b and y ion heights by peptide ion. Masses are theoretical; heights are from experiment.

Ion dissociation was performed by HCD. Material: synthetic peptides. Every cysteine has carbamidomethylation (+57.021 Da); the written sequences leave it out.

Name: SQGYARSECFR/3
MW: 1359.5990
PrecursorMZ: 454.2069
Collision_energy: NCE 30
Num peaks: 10
175.119 30 y1
216.098 80 b2
427.701 30 y6^2
463.219 80 y7^2
482.218 30 y3
544.751 70 y8^2
573.261 999 y9^2
611.261 10 y4
637.291 40 y10^2
698.293 40 y5

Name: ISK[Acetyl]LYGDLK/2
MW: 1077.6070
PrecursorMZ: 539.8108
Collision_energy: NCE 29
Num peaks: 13
147.113 310 y1
201.123 260 b2
260.197 190 y2
371.229 330 b3
375.224 60 y3
432.245 330 y4
439.753 280 y7^2
483.269 310 y8^2
484.313 70 b4
595.309 759 y5
708.393 789 y6
878.498 539 y7
965.530 999 y8

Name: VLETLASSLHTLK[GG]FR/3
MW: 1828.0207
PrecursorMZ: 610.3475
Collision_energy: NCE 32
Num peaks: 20
175.119 80 y1
213.160 559 b2
322.187 90 y2
342.202 60 b3
458.262 150 y6^2
558.320 120 y8^2
564.325 130 y3
601.836 330 y9^2
637.354 739 y10^2
677.409 200 y4
693.896 340 y11^2
744.420 619 y12^2
778.457 380 y5
808.941 999 y13^2
865.483 300 y14^2
915.516 579 y6
1028.600 130 y7
1115.632 210 y8
1202.664 290 y9
1273.701 220 y10

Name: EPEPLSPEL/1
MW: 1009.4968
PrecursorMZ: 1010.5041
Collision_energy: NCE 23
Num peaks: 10
227.103 107 b2
356.145 40 b3
358.197 559 y3
445.229 413 y4
566.282 146 b5
653.314 839 b6
655.366 999 y6
784.409 107 y7
879.409 133 b8
881.461 27 y8

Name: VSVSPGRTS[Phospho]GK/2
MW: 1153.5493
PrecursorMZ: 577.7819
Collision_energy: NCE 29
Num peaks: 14
147.113 70 y1
187.108 599 b2
204.134 120 y2
286.176 110 b3
373.208 360 b4
391.681 280 y7^2
435.197 330 y8^2
470.261 120 b5
484.732 190 y9^2
683.383 70 b7
782.356 999 y7
869.388 599 y8
968.456 150 y9
1055.488 110 y10

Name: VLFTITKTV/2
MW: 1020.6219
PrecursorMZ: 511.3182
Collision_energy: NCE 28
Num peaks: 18
118.086 50 y1
213.160 839 b2
219.134 110 y2
331.708 10 y6^2
347.229 160 y3
360.228 80 b3
405.242 110 y7^2
448.277 270 y4
452.779 90 b8^2
461.276 60 b4
561.361 310 y5
574.360 20 b5
662.408 470 y6
675.408 30 b6
803.503 10 b7
809.477 999 y7
904.550 60 b8
922.561 130 y8